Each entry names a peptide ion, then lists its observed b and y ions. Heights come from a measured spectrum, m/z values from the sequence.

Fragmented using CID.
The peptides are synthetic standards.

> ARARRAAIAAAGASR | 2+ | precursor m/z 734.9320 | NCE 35
455.284 69 b4
585.844 69 y12^2
604.360 138 b13^2
611.385 69 b5
621.363 138 y13^2
647.876 999 b14^2
682.422 34 b6
699.413 34 y14^2
716.405 138 y8
858.479 172 y10
1014.580 172 y11

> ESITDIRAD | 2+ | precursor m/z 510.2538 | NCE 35
205.082 130 y2
217.082 30 b2
330.166 70 b3
345.674 70 y6^2
361.183 999 y3
402.217 130 y7^2
408.217 20 b7^2
431.214 60 b4
443.735 340 b8^2
445.733 40 y8^2
474.267 679 y4
546.241 60 b5
589.294 539 y5
659.325 20 b6
690.342 619 y6
803.426 80 y7
815.426 40 b7
886.463 20 b8

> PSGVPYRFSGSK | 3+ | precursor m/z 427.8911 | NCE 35
147.113 20 y1
185.092 80 b2
242.114 40 b3
341.182 90 b4
379.203 10 b7^2
452.737 10 b8^2
471.246 470 y8^2
520.780 40 y9^2
525.267 30 y5
549.291 519 y10^2
568.280 40 b11^2
592.807 999 y11^2
941.484 60 y8

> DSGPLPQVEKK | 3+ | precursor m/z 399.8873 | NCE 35
147.113 20 y1
203.066 170 b2
260.088 20 b3
275.208 40 y2
357.140 10 b4
364.719 180 y6^2
421.261 30 y7^2
470.225 559 b5
498.298 999 y9^2
503.319 20 y4
526.275 30 b10^2
541.814 80 y10^2
728.430 20 y6